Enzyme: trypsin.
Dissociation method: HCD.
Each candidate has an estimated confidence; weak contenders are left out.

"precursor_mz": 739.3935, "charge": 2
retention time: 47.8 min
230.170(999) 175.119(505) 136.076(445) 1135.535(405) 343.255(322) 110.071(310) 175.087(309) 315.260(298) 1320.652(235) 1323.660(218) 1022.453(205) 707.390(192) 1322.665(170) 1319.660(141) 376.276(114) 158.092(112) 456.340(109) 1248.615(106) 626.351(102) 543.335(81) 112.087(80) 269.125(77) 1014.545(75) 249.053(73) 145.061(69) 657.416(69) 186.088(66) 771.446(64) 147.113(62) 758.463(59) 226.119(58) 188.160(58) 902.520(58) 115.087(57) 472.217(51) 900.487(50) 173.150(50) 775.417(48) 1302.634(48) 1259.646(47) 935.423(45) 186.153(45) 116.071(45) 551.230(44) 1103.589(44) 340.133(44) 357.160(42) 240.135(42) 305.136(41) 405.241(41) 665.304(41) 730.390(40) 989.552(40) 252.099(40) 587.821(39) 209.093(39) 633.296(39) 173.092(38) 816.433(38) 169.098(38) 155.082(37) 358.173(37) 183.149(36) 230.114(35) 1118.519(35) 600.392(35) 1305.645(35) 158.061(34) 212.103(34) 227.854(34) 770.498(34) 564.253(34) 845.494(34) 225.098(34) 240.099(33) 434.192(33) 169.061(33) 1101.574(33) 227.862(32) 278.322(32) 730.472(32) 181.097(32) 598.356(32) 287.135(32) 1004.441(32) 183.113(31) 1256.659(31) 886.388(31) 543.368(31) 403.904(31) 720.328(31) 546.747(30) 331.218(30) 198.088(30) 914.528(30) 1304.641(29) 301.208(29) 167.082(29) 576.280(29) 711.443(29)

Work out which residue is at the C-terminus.
That is arginine (R).

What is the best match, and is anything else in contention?
[TMT6plex]-IISGGTSGSNAER - 0.99

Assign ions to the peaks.
230.17 intact tag | 175.12 y1 | 1135.54 y12 | 343.26 b1 | 315.26 a1 | 1022.45 y11 | 158.09 y1-NH3 | 456.34 b2 | 112.09 imm(R-NH3) | 657.42 b5 | 758.46 b6 | 902.52 b8 | 472.22 y4-NH3 | 935.42 y10 | 1103.59 b10 | 730.39 p-H2O++ | 989.55 b9 | 633.30 y6 | 358.17 y3-NH3 | 1118.52 y12-NH3 | 600.39 b4 | 845.49 b7 | 730.47 a6 | 287.14 y2-NH3 | 1004.44 y11-H2O | 543.37 b3 | 720.33 y7 | 576.28 y5

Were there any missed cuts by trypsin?
None were missed.